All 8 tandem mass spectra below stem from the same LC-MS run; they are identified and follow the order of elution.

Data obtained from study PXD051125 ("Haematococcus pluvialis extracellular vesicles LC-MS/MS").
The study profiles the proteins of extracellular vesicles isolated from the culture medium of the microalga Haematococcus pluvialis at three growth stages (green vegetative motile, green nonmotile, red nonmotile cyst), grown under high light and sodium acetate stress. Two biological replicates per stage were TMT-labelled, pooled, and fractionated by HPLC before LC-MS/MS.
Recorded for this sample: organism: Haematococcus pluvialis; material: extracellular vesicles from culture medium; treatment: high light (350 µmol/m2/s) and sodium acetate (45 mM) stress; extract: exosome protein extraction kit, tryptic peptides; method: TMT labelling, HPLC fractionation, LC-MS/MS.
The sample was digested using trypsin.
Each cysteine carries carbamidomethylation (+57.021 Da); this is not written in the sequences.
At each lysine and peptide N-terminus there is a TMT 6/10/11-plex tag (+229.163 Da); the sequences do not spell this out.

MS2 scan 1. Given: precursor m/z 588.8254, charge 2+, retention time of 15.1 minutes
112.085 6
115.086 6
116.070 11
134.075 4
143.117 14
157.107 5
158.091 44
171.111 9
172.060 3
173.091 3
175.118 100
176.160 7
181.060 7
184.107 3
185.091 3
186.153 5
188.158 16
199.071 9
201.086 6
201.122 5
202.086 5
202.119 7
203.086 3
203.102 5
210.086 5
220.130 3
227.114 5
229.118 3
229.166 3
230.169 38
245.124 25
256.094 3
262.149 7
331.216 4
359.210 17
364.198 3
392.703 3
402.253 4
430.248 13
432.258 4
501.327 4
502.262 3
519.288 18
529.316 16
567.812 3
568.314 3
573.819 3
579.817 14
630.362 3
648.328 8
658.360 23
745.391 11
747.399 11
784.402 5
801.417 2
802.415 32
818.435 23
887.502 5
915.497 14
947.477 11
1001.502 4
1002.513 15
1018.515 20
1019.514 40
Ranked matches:
  EAVESGISR | high
Mods: only the fixed ones
Intensity explained: 69%
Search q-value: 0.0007
Order not shown by the fragments: none
Explained peaks:
m/z 175.12: y1
m/z 262.15: y2
m/z 432.26: y4
m/z 519.29: y5
m/z 648.33: y6
m/z 747.40: y7
m/z 818.44: y8
m/z 359.21: b1
m/z 430.25: b2
m/z 529.32: b3
m/z 658.36: b4
m/z 745.39: b5
m/z 802.42: b6
m/z 915.50: b7
m/z 157.11: y1-H2O
m/z 158.09: y1-NH3
m/z 245.12: y2-NH3
m/z 502.26: y5-NH3
m/z 801.42: y8-NH3
m/z 784.40: b6-H2O
m/z 331.22: a1
m/z 402.25: a2
m/z 501.33: a3
m/z 630.36: a4
m/z 887.50: a7
m/z 579.82: prec-H2O(2+)
m/z 143.12: internal-AV-CO
m/z 171.11: internal-AV
m/z 201.12: internal-IS
m/z 229.12: internal-VE
m/z 112.09: R-NH3 immonium
m/z 230.17: tag ion

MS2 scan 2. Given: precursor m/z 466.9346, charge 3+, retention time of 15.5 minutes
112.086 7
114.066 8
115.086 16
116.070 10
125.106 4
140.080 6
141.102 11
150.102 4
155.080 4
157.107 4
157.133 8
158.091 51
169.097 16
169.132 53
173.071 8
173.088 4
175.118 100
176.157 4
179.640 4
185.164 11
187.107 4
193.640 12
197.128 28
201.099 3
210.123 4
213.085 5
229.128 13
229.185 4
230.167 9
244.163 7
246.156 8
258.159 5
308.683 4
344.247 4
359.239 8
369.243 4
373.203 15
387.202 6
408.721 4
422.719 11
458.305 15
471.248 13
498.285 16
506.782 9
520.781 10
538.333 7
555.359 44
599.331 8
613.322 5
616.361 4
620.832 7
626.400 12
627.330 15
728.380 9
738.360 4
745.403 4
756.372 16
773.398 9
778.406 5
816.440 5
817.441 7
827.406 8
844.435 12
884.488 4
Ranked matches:
  REEEAPVLAR | high
Mods: only the fixed ones
Intensity explained: 72%
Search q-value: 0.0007
Order not shown by the fragments: none
Explained peaks:
m/z 175.12: y1
m/z 246.16: y2
m/z 359.24: y3
m/z 458.31: y4
m/z 555.36: y5
m/z 626.40: y6
m/z 884.49: y8
m/z 193.64: b1(2+)
m/z 258.16: b2(2+)
m/z 773.40: b4
m/z 387.20: b4(2+)
m/z 844.44: b5
m/z 422.72: b5(2+)
m/z 471.25: b6(2+)
m/z 520.78: b7(2+)
m/z 157.11: y1-H2O
m/z 158.09: y1-NH3
m/z 229.13: y2-NH3
m/z 538.33: y5-NH3
m/z 498.29: b2-NH3
m/z 627.33: b3-NH3
m/z 756.37: b4-NH3
m/z 827.41: b5-NH3
m/z 616.36: a3
m/z 745.40: a4
m/z 816.44: a5
m/z 141.10: internal-AP-CO
m/z 169.10: internal-AP
m/z 169.13: internal-PV-CO
m/z 197.13: internal-PV
m/z 112.09: R-NH3 immonium

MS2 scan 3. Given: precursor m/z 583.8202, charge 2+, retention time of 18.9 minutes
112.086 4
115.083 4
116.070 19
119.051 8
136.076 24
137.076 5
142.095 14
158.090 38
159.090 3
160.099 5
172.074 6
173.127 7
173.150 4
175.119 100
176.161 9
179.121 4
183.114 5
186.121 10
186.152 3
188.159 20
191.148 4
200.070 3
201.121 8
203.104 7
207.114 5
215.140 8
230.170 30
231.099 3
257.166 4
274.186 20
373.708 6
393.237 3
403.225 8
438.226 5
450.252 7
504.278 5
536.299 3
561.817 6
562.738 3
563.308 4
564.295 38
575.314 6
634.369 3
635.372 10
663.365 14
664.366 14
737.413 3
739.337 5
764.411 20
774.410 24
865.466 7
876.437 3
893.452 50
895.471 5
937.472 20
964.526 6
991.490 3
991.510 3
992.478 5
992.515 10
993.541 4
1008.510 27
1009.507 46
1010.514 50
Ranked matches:
  YGNVTEVR | high
Mods: only the fixed ones
Intensity explained: 55%
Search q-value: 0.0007
Order not shown by the fragments: none
Explained peaks:
m/z 175.12: y1
m/z 274.19: y2
m/z 403.23: y3
m/z 504.28: y4
m/z 774.41: y7
m/z 393.24: b1
m/z 450.25: b2
m/z 564.30: b3
m/z 663.37: b4
m/z 764.41: b5
m/z 893.45: b6
m/z 992.52: b7
m/z 158.09: y1-NH3
m/z 257.17: y2-NH3
m/z 876.44: b6-NH3
m/z 536.30: a3
m/z 635.37: a4
m/z 964.53: a7
m/z 575.31: prec-NH3(2+)
m/z 173.13: internal-VT-CO
m/z 183.11: internal-VT-H2O
m/z 201.12: internal-VT
m/z 112.09: R-NH3 immonium
m/z 136.08: Y immonium
m/z 230.17: tag ion

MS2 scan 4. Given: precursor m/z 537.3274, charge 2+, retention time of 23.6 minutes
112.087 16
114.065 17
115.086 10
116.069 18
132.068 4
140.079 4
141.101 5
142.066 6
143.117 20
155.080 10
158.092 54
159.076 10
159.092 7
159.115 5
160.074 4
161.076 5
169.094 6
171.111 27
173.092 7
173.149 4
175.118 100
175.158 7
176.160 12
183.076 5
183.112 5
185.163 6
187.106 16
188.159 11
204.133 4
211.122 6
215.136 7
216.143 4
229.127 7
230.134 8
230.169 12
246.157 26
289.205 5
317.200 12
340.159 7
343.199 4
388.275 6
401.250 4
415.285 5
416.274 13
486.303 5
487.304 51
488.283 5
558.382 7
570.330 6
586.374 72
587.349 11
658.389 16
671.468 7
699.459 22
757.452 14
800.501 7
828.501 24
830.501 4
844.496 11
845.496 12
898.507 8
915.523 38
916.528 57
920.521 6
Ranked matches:
  SVAVIEAR | high
Mods: only the fixed ones
Intensity explained: 59%
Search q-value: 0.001
Order not shown by the fragments: none
Explained peaks:
m/z 175.12: y1
m/z 246.16: y2
m/z 488.28: y4
m/z 587.35: y5
m/z 658.39: y6
m/z 757.45: y7
m/z 317.20: b1
m/z 416.27: b2
m/z 487.30: b3
m/z 586.37: b4
m/z 699.46: b5
m/z 828.50: b6
m/z 158.09: y1-NH3
m/z 229.13: y2-NH3
m/z 570.33: y5-NH3
m/z 289.21: a1
m/z 388.28: a2
m/z 558.38: a4
m/z 671.47: a5
m/z 800.50: a6
m/z 143.12: internal-VA-CO
m/z 171.11: internal-VA
m/z 112.09: R-NH3 immonium
m/z 230.17: tag ion

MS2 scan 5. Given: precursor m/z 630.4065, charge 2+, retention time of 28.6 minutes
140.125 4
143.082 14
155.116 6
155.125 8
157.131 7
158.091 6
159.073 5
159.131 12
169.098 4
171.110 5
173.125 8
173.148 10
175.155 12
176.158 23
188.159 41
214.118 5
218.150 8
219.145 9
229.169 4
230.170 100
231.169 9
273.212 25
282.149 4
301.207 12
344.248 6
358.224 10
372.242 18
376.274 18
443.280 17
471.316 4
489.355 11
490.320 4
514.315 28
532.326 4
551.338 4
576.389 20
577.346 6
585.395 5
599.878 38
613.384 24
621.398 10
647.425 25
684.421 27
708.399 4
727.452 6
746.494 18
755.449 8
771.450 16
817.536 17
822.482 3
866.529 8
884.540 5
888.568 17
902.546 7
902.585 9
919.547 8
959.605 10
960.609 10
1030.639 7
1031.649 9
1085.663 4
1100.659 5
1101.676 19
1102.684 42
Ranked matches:
  AAAAVASIK | high
Mods: only the fixed ones
Intensity explained: 52%
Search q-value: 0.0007
Order not shown by the fragments: none
Explained peaks:
m/z 376.27: y1
m/z 489.36: y2
m/z 576.39: y3
m/z 647.43: y4
m/z 746.49: y5
m/z 817.54: y6
m/z 888.57: y7
m/z 959.61: y8
m/z 301.21: b1
m/z 372.24: b2
m/z 443.28: b3
m/z 514.32: b4
m/z 613.38: b5
m/z 684.42: b6
m/z 771.45: b7
m/z 884.54: b8
m/z 866.53: b8-H2O
m/z 273.21: a1
m/z 344.25: a2
m/z 621.40: prec-H2O(2+)
m/z 214.12: internal-AAA
m/z 230.17: tag ion
m/z 960.61: y8 isotope

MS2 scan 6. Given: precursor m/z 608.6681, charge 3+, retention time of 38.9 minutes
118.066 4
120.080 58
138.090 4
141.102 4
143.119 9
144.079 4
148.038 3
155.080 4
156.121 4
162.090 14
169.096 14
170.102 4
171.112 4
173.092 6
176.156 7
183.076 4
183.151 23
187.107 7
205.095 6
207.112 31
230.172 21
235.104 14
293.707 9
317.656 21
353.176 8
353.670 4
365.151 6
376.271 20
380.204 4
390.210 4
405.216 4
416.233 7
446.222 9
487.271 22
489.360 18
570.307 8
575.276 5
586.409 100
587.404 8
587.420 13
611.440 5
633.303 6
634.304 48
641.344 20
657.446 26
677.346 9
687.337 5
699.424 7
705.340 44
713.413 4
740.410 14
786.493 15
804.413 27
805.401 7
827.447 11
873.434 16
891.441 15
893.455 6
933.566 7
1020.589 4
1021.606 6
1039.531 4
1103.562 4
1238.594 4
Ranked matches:
  ADAM[+15.9949]AVSFEAPLK | high
Mods: oxidation on M4
Intensity explained: 68%
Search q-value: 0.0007
Order not shown by the fragments: A1-D2
Explained peaks:
m/z 376.27: y1
m/z 489.36: y2
m/z 586.41: y3
m/z 293.71: y3(2+)
m/z 657.45: y4
m/z 786.49: y5
m/z 933.57: y6
m/z 1020.59: y7
m/z 416.23: b2
m/z 487.27: b3
m/z 634.30: b4
m/z 705.34: b5
m/z 804.41: b6
m/z 891.44: b7
m/z 1238.59: b10
m/z 570.31: b4-CH4SO
m/z 641.34: b5-CH4SO
m/z 687.34: b5-H2O
m/z 740.41: b6-CH4SO
m/z 827.45: b7-CH4SO
m/z 873.43: b7-H2O
m/z 677.35: a5
m/z 141.10: internal-AP-CO
m/z 143.12: internal-AV-CO
m/z 169.10: internal-AP
m/z 171.11: internal-AV
m/z 187.11: internal-VS
m/z 120.08: F immonium
m/z 230.17: tag ion

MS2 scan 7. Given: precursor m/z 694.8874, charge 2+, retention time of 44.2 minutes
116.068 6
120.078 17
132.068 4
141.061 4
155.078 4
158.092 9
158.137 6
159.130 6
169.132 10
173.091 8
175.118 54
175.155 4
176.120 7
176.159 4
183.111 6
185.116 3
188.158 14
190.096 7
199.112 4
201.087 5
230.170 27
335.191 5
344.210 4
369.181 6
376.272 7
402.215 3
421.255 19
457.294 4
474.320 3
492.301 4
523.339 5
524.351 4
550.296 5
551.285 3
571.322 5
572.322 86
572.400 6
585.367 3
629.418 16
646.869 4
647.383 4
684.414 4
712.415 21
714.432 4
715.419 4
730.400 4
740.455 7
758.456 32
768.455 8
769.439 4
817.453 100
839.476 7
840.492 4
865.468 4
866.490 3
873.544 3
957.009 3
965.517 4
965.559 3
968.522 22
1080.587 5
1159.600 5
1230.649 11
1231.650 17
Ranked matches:
  GGLDPVAEVFR | high
Mods: only the fixed ones
Intensity explained: 55%
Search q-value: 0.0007
Order not shown by the fragments: G1-G2, P5-A7, V9-F10
Explained peaks:
m/z 175.12: y1
m/z 421.26: y3
m/z 550.30: y4
m/z 817.45: y7
m/z 344.21: b2
m/z 457.29: b3
m/z 572.32: b4
m/z 839.48: b7
m/z 968.52: b8
m/z 158.09: y1-NH3
m/z 173.09: internal-AE-CO
m/z 201.09: internal-AE
m/z 120.08: F immonium
m/z 230.17: tag ion
m/z 176.12: y1 isotope

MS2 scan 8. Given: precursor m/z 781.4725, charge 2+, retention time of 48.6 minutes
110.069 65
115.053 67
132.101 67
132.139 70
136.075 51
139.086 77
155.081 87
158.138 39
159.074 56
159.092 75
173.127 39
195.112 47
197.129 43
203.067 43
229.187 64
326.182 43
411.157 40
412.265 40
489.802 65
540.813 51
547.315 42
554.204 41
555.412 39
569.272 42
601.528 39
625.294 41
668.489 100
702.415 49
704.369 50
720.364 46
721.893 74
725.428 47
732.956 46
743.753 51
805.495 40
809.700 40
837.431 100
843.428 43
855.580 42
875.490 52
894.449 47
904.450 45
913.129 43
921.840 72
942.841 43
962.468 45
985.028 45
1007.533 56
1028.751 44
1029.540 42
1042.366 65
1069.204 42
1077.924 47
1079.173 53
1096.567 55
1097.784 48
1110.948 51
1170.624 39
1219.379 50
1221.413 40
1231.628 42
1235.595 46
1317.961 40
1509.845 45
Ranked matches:
  LVLLGEMGSGK | fairly high
Mods: only the fixed ones
Intensity explained: 10%
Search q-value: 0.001
Order not shown by the fragments: L1-L3, E6-K11
Explained peaks:
m/z 837.43: y6
m/z 894.45: y7
m/z 1007.53: y8
m/z 555.41: b3
m/z 668.49: b4